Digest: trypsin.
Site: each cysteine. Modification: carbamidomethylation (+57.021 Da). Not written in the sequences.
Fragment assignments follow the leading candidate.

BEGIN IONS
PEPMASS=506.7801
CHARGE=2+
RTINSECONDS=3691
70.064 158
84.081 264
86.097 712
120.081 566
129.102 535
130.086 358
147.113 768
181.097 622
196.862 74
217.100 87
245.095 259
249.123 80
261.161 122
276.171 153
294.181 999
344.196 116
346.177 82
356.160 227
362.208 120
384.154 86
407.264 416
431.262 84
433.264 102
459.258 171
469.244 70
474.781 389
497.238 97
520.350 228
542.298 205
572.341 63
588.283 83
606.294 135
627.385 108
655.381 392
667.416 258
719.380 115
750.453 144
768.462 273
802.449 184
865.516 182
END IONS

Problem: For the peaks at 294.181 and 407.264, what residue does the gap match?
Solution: A residue mass of 113.084, that of leucine or isoleucine (L/I), matches the observed gap of 113.083.

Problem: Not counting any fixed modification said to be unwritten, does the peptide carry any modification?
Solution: Yes, the peptide has oxidation on M1.

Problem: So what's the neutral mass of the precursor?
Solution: Mass (neutral) 1011.546 Da, computed as (m/z − 1.00728) × 2.

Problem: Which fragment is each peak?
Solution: y1 +K (147.113), y2 +F (294.181), y3 +I (407.264), y4 +I (520.350), y5 +F (667.416), y6 +T (768.462), y7 +P (865.516), y7^2 (433.264), b2 +M(ox)P (245.095), b5 +TFI (606.294), b6 +I (719.380), y1-H2O (129.102), y1-NH3 (130.086), y2-H2O (276.171), y6-H2O (750.453), b2-CH4SO (181.097), b5-CH4SO (542.298), b5-H2O (588.283), b6-CH4SO (655.381), b7-CH4SO (802.449), a2 (217.100), precursor-CH4SO^2 (474.781), TF internal (249.123), FI internal (261.161), TFI-H2O internal (344.196), PTF internal (346.177), TFI internal (362.208), PTFI internal (459.258), PTFII internal (572.341), immonium P (70.064), immonium K-NH3 (84.081), immonium L/I (86.097), immonium F (120.081)

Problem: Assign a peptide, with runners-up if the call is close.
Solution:
1. M(ox)PTFIIFK (99%)

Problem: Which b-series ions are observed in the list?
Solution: b2, b5 and b6.

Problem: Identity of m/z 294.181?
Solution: The signal at m/z 294.181 corresponds to y2, namely the last 2 residues (FK), charge 1+.

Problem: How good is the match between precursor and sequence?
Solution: m/z (calc) = 506.7804; error = -0.7 ppm.

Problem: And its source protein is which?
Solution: Thioredoxin domain-containing protein (SMACR_04684, A0A8S8ZNI7), residues 113 to 120.